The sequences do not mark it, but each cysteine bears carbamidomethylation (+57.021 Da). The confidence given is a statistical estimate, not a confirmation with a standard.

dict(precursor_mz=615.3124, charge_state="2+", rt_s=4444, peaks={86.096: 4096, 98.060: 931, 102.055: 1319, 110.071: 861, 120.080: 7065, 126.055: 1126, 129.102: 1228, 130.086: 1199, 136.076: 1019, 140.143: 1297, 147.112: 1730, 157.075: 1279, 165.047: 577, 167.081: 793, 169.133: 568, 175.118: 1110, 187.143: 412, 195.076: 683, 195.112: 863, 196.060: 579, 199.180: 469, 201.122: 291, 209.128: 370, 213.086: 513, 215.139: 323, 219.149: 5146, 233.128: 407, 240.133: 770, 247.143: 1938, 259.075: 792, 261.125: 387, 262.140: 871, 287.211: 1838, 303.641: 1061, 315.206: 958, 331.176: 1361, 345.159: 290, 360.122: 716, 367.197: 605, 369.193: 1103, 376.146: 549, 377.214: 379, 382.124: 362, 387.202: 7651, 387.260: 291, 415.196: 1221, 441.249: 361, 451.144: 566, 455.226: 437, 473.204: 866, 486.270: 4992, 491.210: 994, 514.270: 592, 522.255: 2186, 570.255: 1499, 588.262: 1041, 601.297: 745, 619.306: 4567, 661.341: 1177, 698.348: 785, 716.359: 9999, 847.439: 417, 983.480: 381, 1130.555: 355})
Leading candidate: VFD(-h2o)GIPPPYDK
How sure: high, 85%
Chemical formula: C60H84N12O16
Monoisotopic mass: 1228.6128 Da
Error: -2.1 ppm
Intensity explained: 54%
Cleavages seen: 7 of 10
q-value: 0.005
Precursor neutral mass: 1228.610 Da
Order taken from the database: D3-I5, P8-Y9
Matched peaks: 86.096 [immonium L/I] | 120.080 [immonium F] | 129.102 [y(1)-H2O] | 130.086 [y(1)-NH3] | 136.076 [immonium Y] | 147.112 [y(1)] | 195.112 [int(PP)] | 219.149 [a(2)] | 233.128 [int(PY-CO)] | 247.143 [b(2)] | 261.125 [int(PY)] | 262.140 [y(2)] | 415.196 [int(FD(-h2o)GI)] | 455.226 [int(PPPY)] | 473.204 [int(PPYD)] | 522.255 [y(4)] | 570.255 [int(PPPYD)] | 601.297 [y(5)-H2O] | 619.306 [y(5)] | 698.348 [y(6)-H2O] | 716.359 [y(6)] | 983.480 [y(9)] | 1130.555 [y(10)]

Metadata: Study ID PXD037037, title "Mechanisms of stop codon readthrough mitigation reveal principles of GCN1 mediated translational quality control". The study's record names Caenorhabditis elegans and Homo sapiens. Protein digestion was performed with trypsin. Fragmentation: HCD; instrument: Q Exactive HF.